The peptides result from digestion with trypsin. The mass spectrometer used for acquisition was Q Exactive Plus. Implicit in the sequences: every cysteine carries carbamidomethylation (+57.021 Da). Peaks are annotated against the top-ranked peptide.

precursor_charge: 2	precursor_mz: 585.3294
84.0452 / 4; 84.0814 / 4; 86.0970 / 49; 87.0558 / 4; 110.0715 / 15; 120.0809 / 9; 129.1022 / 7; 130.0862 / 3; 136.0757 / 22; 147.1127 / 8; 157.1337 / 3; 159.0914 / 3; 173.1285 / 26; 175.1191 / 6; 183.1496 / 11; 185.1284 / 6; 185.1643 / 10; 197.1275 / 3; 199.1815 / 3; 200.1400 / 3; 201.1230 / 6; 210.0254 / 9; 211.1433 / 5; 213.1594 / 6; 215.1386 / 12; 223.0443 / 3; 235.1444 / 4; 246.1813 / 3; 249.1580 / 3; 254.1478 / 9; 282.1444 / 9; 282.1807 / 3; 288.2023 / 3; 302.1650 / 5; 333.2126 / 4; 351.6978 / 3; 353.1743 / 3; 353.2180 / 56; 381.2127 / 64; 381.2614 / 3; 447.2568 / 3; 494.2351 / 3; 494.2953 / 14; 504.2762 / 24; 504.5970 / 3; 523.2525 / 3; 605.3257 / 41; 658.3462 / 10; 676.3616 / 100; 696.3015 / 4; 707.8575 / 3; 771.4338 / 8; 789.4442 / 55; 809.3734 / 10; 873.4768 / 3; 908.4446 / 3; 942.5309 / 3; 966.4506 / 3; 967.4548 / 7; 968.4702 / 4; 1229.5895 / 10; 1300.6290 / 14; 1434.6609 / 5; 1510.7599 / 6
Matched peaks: 147.11 [y1 +K] | 246.18 [y2 +V] | 333.21 [y3 +S] | 447.26 [y5 +GG] | 504.28 [y6 +G] | 605.33 [y7 +T] | 676.36 [y8 +A] | 789.44 [y9 +L] | 282.14 [b3 +(pyro)-QGI] | 381.21 [b4 +V] | 494.30 [b5 +L] | 129.10 [y1-H2O] | 130.09 [y1-NH3] | 658.35 [y8-H2O] | 771.43 [y9-H2O] | 84.05 [a1] | 254.15 [a3] | 353.22 [a4] | 157.13 [int LA-CO] | 185.13 [int LA] | 185.16 [int IV-CO] | 213.16 [int IV] | 84.08 [immonium K-NH3] | 86.10 [immonium L/I]
Candidates, best first:
1. (pyro)-QGIVLATGGGSVK, probability 0.99
Modified residues: cyclisation to pyroglutamate on the N-terminus
Formula: C51H88N14O17
Monoisotopic mass: 1168.6452 Da
Precursor mass error: -0.8 ppm
Bond coverage: 9 of 12
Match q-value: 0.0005
Neutral mass: 1168.644 Da